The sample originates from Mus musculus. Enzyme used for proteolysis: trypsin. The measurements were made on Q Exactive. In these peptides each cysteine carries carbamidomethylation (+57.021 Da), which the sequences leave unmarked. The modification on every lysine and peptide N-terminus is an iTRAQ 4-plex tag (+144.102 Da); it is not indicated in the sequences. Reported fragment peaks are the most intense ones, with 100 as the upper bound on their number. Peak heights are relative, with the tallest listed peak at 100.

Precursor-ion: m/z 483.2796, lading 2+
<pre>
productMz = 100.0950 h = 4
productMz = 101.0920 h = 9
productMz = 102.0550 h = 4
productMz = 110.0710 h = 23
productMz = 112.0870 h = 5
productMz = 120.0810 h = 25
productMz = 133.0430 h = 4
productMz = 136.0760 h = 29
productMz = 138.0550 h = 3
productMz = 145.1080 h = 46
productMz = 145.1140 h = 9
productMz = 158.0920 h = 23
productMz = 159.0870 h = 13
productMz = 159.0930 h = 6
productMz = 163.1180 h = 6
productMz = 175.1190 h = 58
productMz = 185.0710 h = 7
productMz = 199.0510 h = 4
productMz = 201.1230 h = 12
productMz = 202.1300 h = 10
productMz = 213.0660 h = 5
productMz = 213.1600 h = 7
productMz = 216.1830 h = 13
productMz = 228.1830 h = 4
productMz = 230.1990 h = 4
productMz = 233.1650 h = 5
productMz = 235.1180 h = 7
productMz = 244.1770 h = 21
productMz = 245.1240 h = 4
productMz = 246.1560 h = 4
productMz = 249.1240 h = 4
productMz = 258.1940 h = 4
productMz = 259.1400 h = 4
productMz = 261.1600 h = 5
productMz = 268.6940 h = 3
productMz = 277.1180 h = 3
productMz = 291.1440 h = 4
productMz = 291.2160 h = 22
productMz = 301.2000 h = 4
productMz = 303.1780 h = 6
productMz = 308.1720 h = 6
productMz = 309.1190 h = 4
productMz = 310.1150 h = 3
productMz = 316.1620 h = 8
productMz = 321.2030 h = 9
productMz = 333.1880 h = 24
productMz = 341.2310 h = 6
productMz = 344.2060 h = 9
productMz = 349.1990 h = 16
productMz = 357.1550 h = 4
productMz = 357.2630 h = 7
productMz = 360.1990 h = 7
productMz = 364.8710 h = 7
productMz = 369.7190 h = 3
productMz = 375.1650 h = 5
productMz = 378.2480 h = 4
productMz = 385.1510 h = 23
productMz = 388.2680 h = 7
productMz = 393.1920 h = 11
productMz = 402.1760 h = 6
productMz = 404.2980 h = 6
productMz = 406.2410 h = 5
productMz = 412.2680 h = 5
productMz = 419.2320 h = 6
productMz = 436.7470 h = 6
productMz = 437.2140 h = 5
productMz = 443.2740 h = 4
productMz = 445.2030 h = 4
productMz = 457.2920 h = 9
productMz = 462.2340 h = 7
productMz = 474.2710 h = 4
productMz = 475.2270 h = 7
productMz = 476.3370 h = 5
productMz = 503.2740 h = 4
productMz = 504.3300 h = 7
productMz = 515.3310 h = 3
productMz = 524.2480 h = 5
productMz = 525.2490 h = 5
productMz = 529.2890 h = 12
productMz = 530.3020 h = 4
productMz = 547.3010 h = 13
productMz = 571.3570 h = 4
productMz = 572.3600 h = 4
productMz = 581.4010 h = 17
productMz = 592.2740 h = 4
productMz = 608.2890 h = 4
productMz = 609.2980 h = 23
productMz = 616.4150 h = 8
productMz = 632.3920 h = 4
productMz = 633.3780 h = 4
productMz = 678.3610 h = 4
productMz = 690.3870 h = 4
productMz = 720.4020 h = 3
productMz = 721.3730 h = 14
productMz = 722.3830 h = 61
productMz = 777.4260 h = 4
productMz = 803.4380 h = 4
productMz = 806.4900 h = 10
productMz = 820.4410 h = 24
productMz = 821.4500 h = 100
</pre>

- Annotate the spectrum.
  y1 175.12
y3 333.19
y4 462.23
y5 609.30
y6 722.38
b1 244.18
b2 357.26
b3 504.33
b4 633.38
b5 690.39
y1-NH3 158.09
y2-NH3 259.14
y3-NH3 316.16
y4-NH3 445.20
y5-NH3 592.27
a1 216.18
a3 476.34
prec-H2O 2+ 474.27
immonium E 102.06
immonium R-NH3 112.09
immonium F 120.08
tag ion 145.11

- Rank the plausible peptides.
  1) VLFEGTR (99%)

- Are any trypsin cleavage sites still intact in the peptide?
  None were missed.

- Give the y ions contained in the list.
  y1, y3, y4, y5 and y6.

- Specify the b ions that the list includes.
  b1, b2, b3, b4 and b5.

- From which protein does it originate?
  Choline dehydrogenase, mitochondrial (Chdh, Q8BJ64), residues 267 to 273.